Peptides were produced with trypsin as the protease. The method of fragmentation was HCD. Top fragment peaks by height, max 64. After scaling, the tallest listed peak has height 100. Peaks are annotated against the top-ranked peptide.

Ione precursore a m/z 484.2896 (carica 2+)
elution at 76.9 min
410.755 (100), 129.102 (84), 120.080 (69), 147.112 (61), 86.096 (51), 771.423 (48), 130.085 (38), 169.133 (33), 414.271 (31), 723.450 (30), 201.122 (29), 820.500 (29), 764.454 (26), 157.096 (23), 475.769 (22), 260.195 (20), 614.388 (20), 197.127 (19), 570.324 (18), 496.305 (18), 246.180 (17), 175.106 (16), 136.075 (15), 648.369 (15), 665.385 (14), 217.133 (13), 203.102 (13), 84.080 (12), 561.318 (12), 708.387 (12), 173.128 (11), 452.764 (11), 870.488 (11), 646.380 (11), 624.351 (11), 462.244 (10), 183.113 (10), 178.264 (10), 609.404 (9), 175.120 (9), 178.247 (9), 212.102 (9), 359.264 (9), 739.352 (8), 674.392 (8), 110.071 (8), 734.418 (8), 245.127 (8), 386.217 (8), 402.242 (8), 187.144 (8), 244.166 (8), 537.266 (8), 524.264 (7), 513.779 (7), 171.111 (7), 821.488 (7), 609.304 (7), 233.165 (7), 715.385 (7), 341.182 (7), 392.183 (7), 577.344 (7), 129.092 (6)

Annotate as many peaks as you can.
147.11 is y1 +K | 260.20 is y2 +L | 359.26 is y3 +V | 609.40 is y5 +LH | 723.45 is y6 +N | 820.50 is y7 +P | 410.76 is y7++ | 245.13 is b2 +FP | 129.10 is y1-H2O | 130.09 is y1-NH3 | 402.24 is y7-NH3++ | 217.13 is a2 | 475.77 is parent-NH3++ | 212.10 is internal-PN | 462.24 is internal-PNLH | 674.39 is internal-PNLHVL | 84.08 is K-NH3 immonium | 86.10 is L/I immonium | 110.07 is H immonium | 120.08 is F immonium

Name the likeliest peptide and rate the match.
FPNLHVLK
Assignment confidence: 99%

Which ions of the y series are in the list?
y1, y2, y3, y5, y6 and y7.